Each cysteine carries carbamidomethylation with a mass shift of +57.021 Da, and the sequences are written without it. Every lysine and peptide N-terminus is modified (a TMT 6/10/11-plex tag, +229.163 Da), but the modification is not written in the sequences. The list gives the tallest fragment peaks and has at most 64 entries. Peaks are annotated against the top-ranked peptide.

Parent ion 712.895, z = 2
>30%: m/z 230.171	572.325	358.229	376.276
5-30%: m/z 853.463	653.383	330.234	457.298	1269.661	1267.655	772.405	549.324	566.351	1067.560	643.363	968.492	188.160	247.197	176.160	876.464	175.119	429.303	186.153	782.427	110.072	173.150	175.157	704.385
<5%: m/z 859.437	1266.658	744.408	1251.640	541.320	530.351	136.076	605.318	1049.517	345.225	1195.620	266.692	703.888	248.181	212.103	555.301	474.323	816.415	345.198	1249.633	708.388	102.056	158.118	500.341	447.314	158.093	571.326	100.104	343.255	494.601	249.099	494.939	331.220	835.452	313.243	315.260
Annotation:
376.28  y1 +K
566.35  y2 +W(+3.99)
653.38  y3 +S
782.43  y4 +E
853.46  y5 +A
968.49  y6 +D
1067.56  y7 +V
358.23  b1 +Q
457.30  b2 +V
572.33  b3 +D
643.36  b4 +A
772.41  b5 +E
859.44  b6 +S
1049.52  b7 +W(+3.99)
549.32  y2-NH3
835.45  y5-H2O
555.30  b3-NH3
330.23  a1
429.30  a2
744.41  a5
703.89  precursor-H2O 2+
704.39  precursor-NH3 2+
102.06  E immonium
230.17  whole tag
Call: QVDAESW(+3.99)K - highly likely, 90%
Modifications: oxidation to kynurenine on W7
Chemical formula: C57[13C]8H103N13[15N]2O20
Calculated mass: 1423.7713 Da
Matched intensity: 73%
Backbone bonds with an ion: 7 of 7
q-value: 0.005
From protein: Threonine--tRNA ligase 1, cytoplasmic (Tars1, Q9D0R2)

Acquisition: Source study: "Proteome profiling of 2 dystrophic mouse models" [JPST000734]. The analysed material came from Mus musculus. Conditions of this sample: strain: C57BL/6 background; material: tibialis anterior muscle; health: mixed: healthy and Duchenne muscular dystrophy models; time: 16 weeks of age; multiplexed genotypes: wild type, mdx, mdx52 (3 mice each); fraction: IEF fraction 41. Proteolysis: trypsin. Peptides were fragmented with HCD and the spectra were recorded on Q Exactive.